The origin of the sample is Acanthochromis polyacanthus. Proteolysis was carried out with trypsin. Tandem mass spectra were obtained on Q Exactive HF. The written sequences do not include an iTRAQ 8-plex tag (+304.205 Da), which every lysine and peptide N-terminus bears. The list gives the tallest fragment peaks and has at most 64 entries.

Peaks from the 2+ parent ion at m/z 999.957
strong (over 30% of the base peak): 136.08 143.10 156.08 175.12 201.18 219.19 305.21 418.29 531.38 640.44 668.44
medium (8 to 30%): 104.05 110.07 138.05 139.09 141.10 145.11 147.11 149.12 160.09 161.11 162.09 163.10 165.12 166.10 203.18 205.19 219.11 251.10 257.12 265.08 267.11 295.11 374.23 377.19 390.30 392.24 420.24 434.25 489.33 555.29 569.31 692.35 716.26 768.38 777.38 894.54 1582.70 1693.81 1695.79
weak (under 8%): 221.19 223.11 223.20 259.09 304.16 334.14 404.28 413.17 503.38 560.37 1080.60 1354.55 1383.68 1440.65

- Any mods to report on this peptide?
  Negative.

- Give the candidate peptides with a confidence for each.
  LLHPEGEGMDTSYMD
Certainty: 0.99

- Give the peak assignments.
  104.05 is imm M, 110.07 is imm H, 136.08 is imm Y, 223.11 is internal-SY-CO, 251.10 is internal-SY, 265.08 is y2+, 267.11 is internal-YM-CO, 295.11 is internal-YM, 305.21 is intact tag, 390.30 is a1+, 413.17 is internal-PEGE, 418.29 is b1+, 503.38 is a2+, 531.38 is b2+, 569.31 is b8++, 640.44 is a3+, 668.44 is b3+, 692.35 is b10++, 777.38 is b12-H2O++, 894.54 is b5+, 1080.60 is b7+, 1383.68 is b10+

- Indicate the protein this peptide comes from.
  Ubiquitin like 4A (A0A3Q1EY83), residues 145 to 159.

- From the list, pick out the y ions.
  y2.

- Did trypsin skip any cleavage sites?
  None.